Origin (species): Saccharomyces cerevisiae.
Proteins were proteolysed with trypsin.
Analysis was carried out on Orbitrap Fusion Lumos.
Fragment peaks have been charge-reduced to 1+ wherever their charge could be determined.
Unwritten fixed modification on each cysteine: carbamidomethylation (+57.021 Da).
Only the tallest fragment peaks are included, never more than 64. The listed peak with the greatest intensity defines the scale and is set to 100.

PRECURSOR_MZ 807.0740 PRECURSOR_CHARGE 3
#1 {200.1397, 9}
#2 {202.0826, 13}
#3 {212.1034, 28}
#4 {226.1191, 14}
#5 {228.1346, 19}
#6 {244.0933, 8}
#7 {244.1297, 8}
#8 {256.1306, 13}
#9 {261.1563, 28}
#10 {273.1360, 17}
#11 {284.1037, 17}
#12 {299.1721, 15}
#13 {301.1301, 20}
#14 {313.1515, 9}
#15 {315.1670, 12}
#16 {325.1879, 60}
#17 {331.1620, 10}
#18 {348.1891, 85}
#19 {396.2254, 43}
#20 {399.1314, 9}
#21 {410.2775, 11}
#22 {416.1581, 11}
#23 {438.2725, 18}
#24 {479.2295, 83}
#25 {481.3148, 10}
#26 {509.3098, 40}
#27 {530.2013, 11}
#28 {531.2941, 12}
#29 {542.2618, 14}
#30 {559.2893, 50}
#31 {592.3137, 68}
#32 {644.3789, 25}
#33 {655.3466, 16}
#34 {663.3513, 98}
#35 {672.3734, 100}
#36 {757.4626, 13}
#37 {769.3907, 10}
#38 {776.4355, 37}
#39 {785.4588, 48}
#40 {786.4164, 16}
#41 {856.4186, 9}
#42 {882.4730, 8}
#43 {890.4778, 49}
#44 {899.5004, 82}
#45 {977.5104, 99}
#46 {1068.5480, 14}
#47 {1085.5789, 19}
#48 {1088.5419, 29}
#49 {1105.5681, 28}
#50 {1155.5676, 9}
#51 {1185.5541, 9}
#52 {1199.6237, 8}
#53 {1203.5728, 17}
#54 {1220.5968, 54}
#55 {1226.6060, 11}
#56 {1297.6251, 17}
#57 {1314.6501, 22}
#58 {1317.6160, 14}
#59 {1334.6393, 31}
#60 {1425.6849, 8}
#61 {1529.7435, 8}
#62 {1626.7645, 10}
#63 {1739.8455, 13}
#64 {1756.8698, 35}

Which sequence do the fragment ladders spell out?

The precursor ion at m/z 807.0740 carries charge 3+, so its neutral mass is 2418.200 Da.

y series, read from the C-terminus, starting from water plus a proton (19.018):
y2 261.1563: +242.1385 = a gap consistent with E + L/I, or K + N
y3 348.1891: +87.0328 = S
y4 479.2295: +131.0404 = M
y5 592.3137: +113.0842 = L/I
y6 663.3513: +71.0376 = A
y7 776.4355: +113.0842 = L/I
y8 890.4778: +114.0423 = N
y9 977.5104: +87.0326 = S
y10 1105.5681: +128.0577 = Q
y11 1220.5968: +115.0287 = D
y12 1334.6393: +114.0425 = N
Last y ion to whole peptide (MH+): 1084.57 = an open gap

The b series goes from the N-terminus, and its starting value is a proton (1.007):
b 325.1879: +324.1806 = an open gap
b 438.2725: +113.0846 = L/I
b 509.3098: +71.0373 = A
b 672.3734: +163.0636 = Y
b 785.4588: +113.0854 = L/I
b 899.5004: +114.0416 = N
b 1085.5789: +186.0785 = W
b 1199.6237: +114.0448 = N
b 1314.6501: +115.0264 = D
b 1529.7435: +215.0934 = a gap consistent with N + T, or Q + S
b 1756.8698: +227.1263 = a gap consistent with A + R, or L/I + N, or Q + V

Combined: {324.1806}LAYLNWNDQSNLALMS{242.1385}. These steps give only the mass of each gap. Leu and Ile weigh the same, so both are written L.

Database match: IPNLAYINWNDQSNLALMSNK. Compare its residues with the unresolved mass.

324.1806 = IPN (calculated 324.180)
242.1385 = NK (calculated 242.138)
Whole peptide: calculated 2418.200 Da, measured 2418.200.

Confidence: 99%
Fragment matches: {"int. NL-CO": 200.1397, "int. SN": 202.0826, "int. PN": 212.1034, "int. NL": 228.1346, "int. DQ": 244.0933, "y2-NH3": 244.1297, "y2": 261.1563, "int. NW-CO": 273.1360, "int. NLA": 299.1721, "int. NW": 301.1301, "int. SNL": 315.1670, "b3": 325.1879, "y3-NH3": 331.1620, "y3": 348.1891, "int. PNLA": 396.2254, "a4": 410.2775, "int. WND": 416.1581, "b4": 438.2725, "y4": 479.2295, "a5": 481.3148, "b5": 509.3098, "int. NWND": 530.2013, "int. PNLAY": 559.2893, "y5": 592.3137, "a6": 644.3789, "b6-NH3": 655.3466, "y6": 663.3513, "b6": 672.3734, "a7": 757.4626, "y7": 776.4355, "b7": 785.4588, "b8-NH3": 882.4730, "y8": 890.4778, "b8": 899.5004, "y9": 977.5104, "b9-NH3": 1068.5480, "b9": 1085.5789, "y10-NH3": 1088.5419, "y10": 1105.5681, "b10": 1199.6237, "y11-NH3": 1203.5728, "y11": 1220.5968, "b11-NH3": 1297.6251, "b11": 1314.6501, "y12-NH3": 1317.6160, "y12": 1334.6393, "b12-NH3": 1425.6849, "b13": 1529.7435, "b14-NH3": 1626.7645, "b15-NH3": 1739.8455, "b15": 1756.8698}